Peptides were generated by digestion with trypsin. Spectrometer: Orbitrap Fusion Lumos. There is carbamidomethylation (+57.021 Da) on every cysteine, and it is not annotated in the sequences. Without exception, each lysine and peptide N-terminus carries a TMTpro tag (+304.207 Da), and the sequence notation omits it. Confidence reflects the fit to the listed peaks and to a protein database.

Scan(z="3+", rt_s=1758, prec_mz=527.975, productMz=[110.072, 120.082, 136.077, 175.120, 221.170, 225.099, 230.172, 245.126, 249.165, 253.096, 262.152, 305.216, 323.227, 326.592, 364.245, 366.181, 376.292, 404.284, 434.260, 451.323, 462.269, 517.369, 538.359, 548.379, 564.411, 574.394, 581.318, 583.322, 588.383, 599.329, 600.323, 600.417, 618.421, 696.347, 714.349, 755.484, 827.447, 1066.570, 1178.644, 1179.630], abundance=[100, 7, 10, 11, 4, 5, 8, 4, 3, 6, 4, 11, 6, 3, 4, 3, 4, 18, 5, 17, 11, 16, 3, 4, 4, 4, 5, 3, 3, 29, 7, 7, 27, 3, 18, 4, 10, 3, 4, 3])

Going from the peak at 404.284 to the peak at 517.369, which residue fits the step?
A gap of 113.085 fits leucine or isoleucine (L/I), residue mass 113.084.

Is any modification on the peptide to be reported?
No, none to report.

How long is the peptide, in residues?
A total of 11 residues.

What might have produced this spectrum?
VLTHIDHSLSR
Confidence: confident

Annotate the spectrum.
y1 = 175.12, y2 = 262.15, y4 = 462.27, y5 = 599.33, y6 = 714.35, y7 = 827.45, y10 = 1178.64, b1 = 404.28, b2 = 517.37, b3 = 618.42, b4 = 755.48, y2-NH3 = 245.13, y5-H2O = 581.32, y6-H2O = 696.35, a1 = 376.29, internal HS = 225.10, internal DH = 253.10, internal HID = 366.18, imm H = 110.07, intact tag = 305.22

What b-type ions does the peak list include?
b1, b2, b3 and b4.

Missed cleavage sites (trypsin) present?
No, none.